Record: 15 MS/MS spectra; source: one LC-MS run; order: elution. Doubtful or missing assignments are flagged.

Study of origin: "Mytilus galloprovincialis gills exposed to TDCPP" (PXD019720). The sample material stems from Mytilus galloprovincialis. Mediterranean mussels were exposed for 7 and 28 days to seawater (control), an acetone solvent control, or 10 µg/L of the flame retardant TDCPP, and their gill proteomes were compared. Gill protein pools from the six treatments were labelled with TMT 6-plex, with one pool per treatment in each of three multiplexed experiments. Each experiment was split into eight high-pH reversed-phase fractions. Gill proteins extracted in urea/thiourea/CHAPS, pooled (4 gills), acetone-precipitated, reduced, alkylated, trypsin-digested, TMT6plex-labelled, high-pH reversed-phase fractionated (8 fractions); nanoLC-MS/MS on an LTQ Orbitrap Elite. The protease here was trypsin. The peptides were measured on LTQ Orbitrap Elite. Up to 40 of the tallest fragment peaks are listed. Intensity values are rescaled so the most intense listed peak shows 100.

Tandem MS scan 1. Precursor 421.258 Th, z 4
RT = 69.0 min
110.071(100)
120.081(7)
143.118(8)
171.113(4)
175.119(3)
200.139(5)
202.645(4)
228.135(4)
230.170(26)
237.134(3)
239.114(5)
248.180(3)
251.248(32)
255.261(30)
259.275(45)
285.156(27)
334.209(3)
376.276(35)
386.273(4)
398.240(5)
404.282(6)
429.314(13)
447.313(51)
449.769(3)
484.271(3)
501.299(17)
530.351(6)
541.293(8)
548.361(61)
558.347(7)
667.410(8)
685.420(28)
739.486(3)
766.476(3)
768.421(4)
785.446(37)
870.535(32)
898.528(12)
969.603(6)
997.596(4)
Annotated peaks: Imm-H at 110.071; y3 at 548.361; y2 at 447.313; b5 at 785.446; y1 at 376.276; a6 at 870.535; y4 at 685.420; internal GIN at 285.156; cleaved tag at 230.170; b2 at 501.299; b6 at 898.528; y4-H2O at 667.410; b3-NH3 at 541.293; internal GI-CO at 143.118; y3-H2O at 530.351; a7 at 969.603; internal IN-CO at 200.139; internal GINL at 398.240; internal HT at 239.114; internal IN at 228.135; b7 at 997.596; internal GI at 171.113; b5-NH3 at 768.421; b1 at 386.273; b2-NH3 at 484.271; internal VH at 237.134; y4-H2O^2 at 334.209; y5-H2O at 766.476; b6^2 at 449.769
Rank 1: (+229.16)-RN(+0.98)GINLVHTAK(+229.16)
Posterior probability: 99%
Chemical formula: C68[13C]8H130N20[15N]2O20
Bond coverage: 8 of 10
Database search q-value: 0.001
Observed mass: 1681.003 Da
Order not shown by the fragments: G3-N5

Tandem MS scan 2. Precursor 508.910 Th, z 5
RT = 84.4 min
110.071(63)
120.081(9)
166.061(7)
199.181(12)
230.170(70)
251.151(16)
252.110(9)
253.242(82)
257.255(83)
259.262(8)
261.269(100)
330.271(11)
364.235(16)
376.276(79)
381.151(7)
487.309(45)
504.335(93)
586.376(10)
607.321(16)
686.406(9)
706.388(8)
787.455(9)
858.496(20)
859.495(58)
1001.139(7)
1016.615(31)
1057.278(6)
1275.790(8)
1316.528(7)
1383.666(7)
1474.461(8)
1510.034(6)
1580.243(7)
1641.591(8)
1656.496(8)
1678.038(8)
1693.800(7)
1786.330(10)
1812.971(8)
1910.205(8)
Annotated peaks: y2 at 504.335; y1 at 376.276; cleaved tag at 230.170; Imm-H at 110.071; y2-NH3 at 487.309; b3 at 364.235; b5 at 607.321; a2 at 199.181; y3-NH3 at 586.376; b6 at 706.388; internal HNE at 381.151
Rank 1: ILHNEVLK(+229.16)DK(+229.16)GMTVQK(+229.16)
Posterior probability: 90%
Chemical formula: C105[13C]12H201N26[15N]3O30S
Bond coverage: 5 of 15
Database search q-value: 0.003
Observed mass: 2539.514 Da
Order not shown by the fragments: I1-H3, N4-E5, L7-V14

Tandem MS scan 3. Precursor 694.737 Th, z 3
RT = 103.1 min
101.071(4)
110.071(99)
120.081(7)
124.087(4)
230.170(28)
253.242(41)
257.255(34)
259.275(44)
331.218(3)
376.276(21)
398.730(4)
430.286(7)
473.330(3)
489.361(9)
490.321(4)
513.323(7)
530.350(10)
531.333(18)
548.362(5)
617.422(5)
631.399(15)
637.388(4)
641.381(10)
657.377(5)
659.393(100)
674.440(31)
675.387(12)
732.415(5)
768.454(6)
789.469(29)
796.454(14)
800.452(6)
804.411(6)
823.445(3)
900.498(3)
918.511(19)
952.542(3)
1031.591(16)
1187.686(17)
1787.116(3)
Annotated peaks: b4 at 659.393; Imm-H at 110.071; y4 at 674.440; y5 at 789.469; cleaved tag at 230.170; y1 at 376.276; y6 at 918.511; b3 at 531.333; y9 at 1187.686; y7 at 1031.591; a4 at 631.399; b5 at 796.454; b4-H2O at 641.381; y2 at 489.361; b2 at 430.286; b3-H2O at 513.323; a5 at 768.454; y3 at 617.422; b5^2 at 398.730; Imm-Q at 101.071; y6-H2O at 900.498; b1 at 331.218; b7 at 952.542
Rank 1: (+229.16)-TVTQHVGVLEN(+0.98)GQLK(+229.16)
Posterior probability: 99%
Chemical formula: C86[13C]8H158N22[15N]2O28
Bond coverage: 14 of 14
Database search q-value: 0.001
Observed mass: 2081.189 Da
Order not shown by the fragments: none

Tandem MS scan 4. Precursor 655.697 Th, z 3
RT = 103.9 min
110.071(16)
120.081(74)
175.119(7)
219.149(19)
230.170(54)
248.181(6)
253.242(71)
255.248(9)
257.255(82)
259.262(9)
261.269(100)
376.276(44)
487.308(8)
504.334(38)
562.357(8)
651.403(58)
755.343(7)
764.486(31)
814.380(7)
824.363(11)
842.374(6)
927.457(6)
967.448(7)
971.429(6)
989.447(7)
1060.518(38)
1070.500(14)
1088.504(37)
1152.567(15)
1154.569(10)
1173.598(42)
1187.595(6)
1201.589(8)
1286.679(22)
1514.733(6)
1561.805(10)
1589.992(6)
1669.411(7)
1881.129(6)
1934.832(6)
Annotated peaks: Imm-F at 120.081; y3 at 651.403; cleaved tag at 230.170; y1 at 376.276; a11 at 1173.598; y2 at 504.334; a10 at 1060.518; b10 at 1088.504; y4 at 764.486; a2 at 219.149; b10-H2O at 1070.500; b11 at 1201.589; y2-NH3 at 487.308
Rank 1: VFEGNRPSNSILFQK(+229.16)
Posterior probability: 90%
Chemical formula: C86[13C]4H142N23[15N]O25
Bond coverage: 5 of 14
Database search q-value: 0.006
Observed mass: 1964.069 Da
Order not shown by the fragments: V1-S10

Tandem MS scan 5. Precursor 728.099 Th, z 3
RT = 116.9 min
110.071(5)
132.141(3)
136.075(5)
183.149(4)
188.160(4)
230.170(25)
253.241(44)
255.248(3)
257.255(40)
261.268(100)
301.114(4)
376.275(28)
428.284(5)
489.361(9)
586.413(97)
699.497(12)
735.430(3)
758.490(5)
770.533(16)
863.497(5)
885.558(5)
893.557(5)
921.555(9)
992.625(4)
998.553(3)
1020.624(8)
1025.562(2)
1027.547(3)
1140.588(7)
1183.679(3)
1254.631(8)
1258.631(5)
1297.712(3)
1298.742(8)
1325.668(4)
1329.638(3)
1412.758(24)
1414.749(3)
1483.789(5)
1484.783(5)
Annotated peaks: y3 at 586.413; y1 at 376.275; cleaved tag at 230.170; b8 at 1412.758; y5 at 770.533; y4 at 699.497; y2 at 489.361; b4 at 921.555; b5 at 1020.624; y6 at 885.558; a4 at 893.557; Imm-Y at 136.075; b9 isotope at 1484.783; b9 at 1483.789; b3 at 758.490; a5 at 992.625; internal NN(+0.98)A at 301.114; b6 at 1183.679
Rank 1: (+229.16)-GK(+229.16)NYVYNN(+0.98)AIPIK(+229.16)
Posterior probability: 99%
Chemical formula: C93[13C]12H167N20[15N]3O26
Bond coverage: 10 of 12
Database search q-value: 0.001
Observed mass: 2181.275 Da
Order not shown by the fragments: G1-N3

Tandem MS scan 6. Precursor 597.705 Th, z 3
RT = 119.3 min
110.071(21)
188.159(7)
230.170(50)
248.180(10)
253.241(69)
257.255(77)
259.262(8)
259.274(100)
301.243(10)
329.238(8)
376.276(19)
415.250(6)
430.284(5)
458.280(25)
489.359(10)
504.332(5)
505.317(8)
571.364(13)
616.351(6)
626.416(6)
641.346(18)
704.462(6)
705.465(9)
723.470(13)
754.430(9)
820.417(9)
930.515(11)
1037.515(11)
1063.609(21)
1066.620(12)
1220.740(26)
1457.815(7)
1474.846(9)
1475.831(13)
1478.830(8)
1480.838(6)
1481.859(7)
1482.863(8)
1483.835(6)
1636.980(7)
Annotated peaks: cleaved tag at 230.170; Imm-H at 110.071; y1 at 376.276; b4 at 641.346; y4 at 723.470; y2 at 489.359; y4-H2O at 705.465; b5 at 754.430; y3 at 626.416; b2 at 415.250
Rank 1: (+229.16)-NAPELQALPHLK(+229.16) at M+2
Posterior probability: 90%
Chemical formula: C76[13C]8H139N19[15N]2O21
Bond coverage: 7 of 11
Observed mass: 1790.093 Da (M+2 peak)
Order not shown by the fragments: N1-A2, P3-E4, Q6-L8

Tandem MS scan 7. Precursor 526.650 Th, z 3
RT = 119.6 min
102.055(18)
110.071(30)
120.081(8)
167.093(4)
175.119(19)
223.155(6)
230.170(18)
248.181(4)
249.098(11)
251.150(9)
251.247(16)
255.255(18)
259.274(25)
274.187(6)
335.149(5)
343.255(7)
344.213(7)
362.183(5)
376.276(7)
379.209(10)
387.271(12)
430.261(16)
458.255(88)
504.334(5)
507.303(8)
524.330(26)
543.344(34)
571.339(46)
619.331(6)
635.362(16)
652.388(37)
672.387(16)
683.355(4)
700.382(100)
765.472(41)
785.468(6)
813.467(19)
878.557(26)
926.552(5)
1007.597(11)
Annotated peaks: nothing assigned
Rank 1: no reliable match
Observed mass: 1576.928 Da

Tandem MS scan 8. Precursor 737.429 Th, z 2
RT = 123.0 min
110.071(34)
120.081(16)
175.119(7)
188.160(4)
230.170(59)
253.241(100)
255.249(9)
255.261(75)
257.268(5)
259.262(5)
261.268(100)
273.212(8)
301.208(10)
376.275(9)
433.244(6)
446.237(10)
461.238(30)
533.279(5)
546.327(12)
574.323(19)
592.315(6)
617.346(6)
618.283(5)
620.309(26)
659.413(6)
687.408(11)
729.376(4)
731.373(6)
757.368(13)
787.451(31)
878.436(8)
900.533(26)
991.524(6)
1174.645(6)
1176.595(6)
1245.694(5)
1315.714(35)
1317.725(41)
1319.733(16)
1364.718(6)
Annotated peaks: cleaved tag at 230.170; y6 at 787.451; b2 at 461.238; y7 at 900.533; b3 at 574.323; a3 at 546.327; b4 at 687.408; b1 at 301.208; y1 at 376.275; a1 at 273.212; a4 at 659.413; a2 at 433.244; y4 at 617.346
Rank 1: (+229.16)-AC(+57.02)IIGLDGS(-18.01)K(+229.16)
Posterior probability: 75%
Competing matches: (+229.16)-AC(+57.02)IIGLD(-18.01)GSK(+229.16) (confidence 15%)
The doubt is over which residue is modified.
Observed mass: 1472.843 Da

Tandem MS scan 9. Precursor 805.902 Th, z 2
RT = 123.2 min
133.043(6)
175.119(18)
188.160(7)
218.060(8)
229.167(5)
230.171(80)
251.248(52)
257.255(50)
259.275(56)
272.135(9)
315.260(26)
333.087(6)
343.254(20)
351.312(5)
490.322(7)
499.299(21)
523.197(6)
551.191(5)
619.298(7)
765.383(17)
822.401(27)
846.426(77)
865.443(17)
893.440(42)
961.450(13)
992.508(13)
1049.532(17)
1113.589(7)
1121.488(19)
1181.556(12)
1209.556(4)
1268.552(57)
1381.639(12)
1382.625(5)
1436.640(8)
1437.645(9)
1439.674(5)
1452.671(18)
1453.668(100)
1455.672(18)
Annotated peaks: cleaved tag at 230.171; y8 at 846.426; y11 at 1268.552; b6 at 893.440; b5 at 822.401; a1 at 315.260; b1 at 343.254; y10 at 1121.488; y1 at 175.119; b8 at 1049.532; b4 at 765.383; a6 at 865.443; b7 at 992.508; y9 at 961.450; y2-NH3 at 272.135; internal GC(+57.02) at 218.060; b2 at 490.322; y5 at 619.298; Imm-C(cam) at 133.043; internal C(+57.02)N(+0.98)G at 333.087; b9 at 1209.556
Rank 1: (+229.16)-IFC(+57.02)N(+0.98)GAVGC(+57.02)INR
Posterior probability: 99%
Chemical formula: C65[13C]4H112N19[15N]O20S2
Bond coverage: 10 of 11
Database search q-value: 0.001
Observed mass: 1609.789 Da
Order not shown by the fragments: I10-N11

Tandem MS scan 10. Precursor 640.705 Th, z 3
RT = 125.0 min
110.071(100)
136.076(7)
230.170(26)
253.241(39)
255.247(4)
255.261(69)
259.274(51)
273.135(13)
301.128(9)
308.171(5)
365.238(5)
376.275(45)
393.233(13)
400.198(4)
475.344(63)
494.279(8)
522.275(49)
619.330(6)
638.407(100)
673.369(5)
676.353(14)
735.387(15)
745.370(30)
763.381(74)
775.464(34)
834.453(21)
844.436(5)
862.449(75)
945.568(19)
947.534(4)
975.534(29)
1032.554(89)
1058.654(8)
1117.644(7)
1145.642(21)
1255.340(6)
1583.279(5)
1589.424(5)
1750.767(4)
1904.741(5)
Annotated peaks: Imm-H at 110.071; y3 at 638.407; b8 at 1032.554; b6 at 862.449; b5 at 763.381; y2 at 475.344; b2 at 522.275; y1 at 376.275; y4 at 775.464; b5-H2O at 745.370; b7 at 975.534; cleaved tag at 230.170; a6 at 834.453; b9 at 1145.642; y6 at 945.568; a5 at 735.387; b4 at 676.353; internal HY-CO at 273.135; b1 at 393.233; internal HY at 301.128; y7 at 1058.654; a2 at 494.279; Imm-Y at 136.076; a9 at 1117.644; b3 at 619.330; a1 at 365.238; b6-H2O at 844.436; internal GLH at 308.171; a7 at 947.534; internal HYV at 400.198
Rank 1: (+229.16)-YEPGSVIGLHYVK(+229.16)
Posterior probability: 75%
Competing matches: another sequence or form (confidence 25%)
Observed mass: 1919.093 Da

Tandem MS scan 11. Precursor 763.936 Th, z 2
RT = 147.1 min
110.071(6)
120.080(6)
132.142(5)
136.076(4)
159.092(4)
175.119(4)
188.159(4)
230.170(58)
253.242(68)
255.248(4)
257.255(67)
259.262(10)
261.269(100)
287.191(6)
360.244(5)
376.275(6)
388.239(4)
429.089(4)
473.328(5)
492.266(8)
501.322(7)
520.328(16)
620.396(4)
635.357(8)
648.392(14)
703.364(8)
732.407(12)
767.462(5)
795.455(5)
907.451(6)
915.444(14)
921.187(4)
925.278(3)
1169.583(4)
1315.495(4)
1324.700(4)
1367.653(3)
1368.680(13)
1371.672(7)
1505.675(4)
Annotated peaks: cleaved tag at 230.170; y3 at 520.328; b4 at 648.392; y5 at 732.407; y4 at 635.357; b3 at 501.322; y1 at 376.275; Imm-F at 120.080; b1 at 287.191; a2 at 360.244; a5 at 767.462; b5 at 795.455; a3 at 473.328; b2 at 388.239; a4 at 620.396
Rank 1: (+229.16)-GTLFFPN(+0.98)GSK(+229.16)
Posterior probability: 75%
Competing matches: another sequence or form (confidence 25%)
Observed mass: 1525.857 Da

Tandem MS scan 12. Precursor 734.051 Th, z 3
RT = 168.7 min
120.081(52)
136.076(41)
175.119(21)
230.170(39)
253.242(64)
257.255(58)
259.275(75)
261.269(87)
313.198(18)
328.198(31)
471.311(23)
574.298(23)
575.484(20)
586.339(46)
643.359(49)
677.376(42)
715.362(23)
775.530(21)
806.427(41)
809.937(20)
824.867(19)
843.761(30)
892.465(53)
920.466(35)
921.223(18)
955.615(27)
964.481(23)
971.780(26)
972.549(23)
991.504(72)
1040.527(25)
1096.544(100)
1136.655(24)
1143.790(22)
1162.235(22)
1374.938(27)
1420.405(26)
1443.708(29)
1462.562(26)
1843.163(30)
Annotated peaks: y10 at 1096.544; b7 at 991.504; y8 at 892.465; Imm-F at 120.081; b4 at 643.359; b3 at 586.339; y6 at 677.376; b5 at 806.427; Imm-Y at 136.076; cleaved tag at 230.170; b6 at 920.466; b2 at 471.311; y1 at 175.119
Rank 1: (+229.16)-LQN(+0.98)GYNAIGFSQGGQFLR
Posterior probability: 99%
Chemical formula: C96[13C]4H151N26[15N]O29
Bond coverage: 10 of 17
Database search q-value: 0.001
Observed mass: 2199.131 Da
Order not shown by the fragments: L1-Q2, G9-F10, S11-Q12, G13-L17

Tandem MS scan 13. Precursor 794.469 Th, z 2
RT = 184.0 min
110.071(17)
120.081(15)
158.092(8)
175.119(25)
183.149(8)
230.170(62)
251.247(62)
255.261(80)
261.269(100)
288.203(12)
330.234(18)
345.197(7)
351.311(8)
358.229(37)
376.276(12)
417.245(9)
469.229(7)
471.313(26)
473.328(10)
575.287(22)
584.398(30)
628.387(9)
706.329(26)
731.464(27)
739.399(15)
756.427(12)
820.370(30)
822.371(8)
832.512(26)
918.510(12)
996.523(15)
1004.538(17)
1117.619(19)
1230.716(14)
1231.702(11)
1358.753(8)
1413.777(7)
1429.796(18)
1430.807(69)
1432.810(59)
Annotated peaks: nothing assigned
Rank 1: unidentified
Observed mass: 1586.923 Da

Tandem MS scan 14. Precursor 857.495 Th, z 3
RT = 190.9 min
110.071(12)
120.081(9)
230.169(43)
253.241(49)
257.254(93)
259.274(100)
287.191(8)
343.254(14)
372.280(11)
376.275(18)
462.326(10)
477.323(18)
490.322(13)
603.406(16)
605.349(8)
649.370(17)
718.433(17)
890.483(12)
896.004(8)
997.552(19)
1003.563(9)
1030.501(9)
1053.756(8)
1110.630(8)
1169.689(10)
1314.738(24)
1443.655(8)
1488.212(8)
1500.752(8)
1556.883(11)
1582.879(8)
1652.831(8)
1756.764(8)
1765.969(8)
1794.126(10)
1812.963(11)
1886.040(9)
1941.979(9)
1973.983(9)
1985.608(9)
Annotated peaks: cleaved tag at 230.169; y1 at 376.275; y2 at 477.323; b4 at 718.433; y4 at 649.370; b3 at 603.406; b1 at 343.254; b2 at 490.322; b6 at 890.483; y6 at 1169.689; a2 at 462.326; b7 at 1003.563; Imm-F at 120.081
Rank 1: (+229.16)-LFLN(+0.98)GDLEGVLYK(+229.16)GDTK(+229.16)
Posterior probability: 99%
Chemical formula: C110[13C]12H195N22[15N]3O34
Bond coverage: 10 of 16
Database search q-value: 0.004
Observed mass: 2569.463 Da
Order not shown by the fragments: G5-D6, E8-L11, Y12-K13, G14-D15

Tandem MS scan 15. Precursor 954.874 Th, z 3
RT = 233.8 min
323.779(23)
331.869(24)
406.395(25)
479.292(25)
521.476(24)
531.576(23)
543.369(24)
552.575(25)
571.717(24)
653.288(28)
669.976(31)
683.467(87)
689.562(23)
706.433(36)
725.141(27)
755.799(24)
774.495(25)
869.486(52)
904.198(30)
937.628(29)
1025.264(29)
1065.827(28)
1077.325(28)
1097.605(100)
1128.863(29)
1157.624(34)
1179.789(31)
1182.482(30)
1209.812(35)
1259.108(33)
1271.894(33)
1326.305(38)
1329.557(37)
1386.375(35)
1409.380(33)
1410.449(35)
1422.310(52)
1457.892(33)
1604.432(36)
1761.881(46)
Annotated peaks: b7 at 1097.605; y4 at 683.467; b5 at 869.486; b4 at 706.433; b3 at 543.369
Rank 1: (+229.16)-SLLYYIDPLLYPQQQN(+0.98)PPIK(+229.16)
Posterior probability: 40%
Competing matches: (+229.16)-SLLYYIDPLLYPQQ(+0.98)QNPPIK(+229.16) (confidence 5%); (+229.16)-SLLYYIDPLLYPQQQ(+0.98)NPPIK(+229.16) (confidence 5%); (+229.16)-SLLYYIDPLLYPQ(+0.98)QQNPPIK(+229.16) (confidence 5%); another sequence or form (confidence 45%)
Observed mass: 2861.600 Da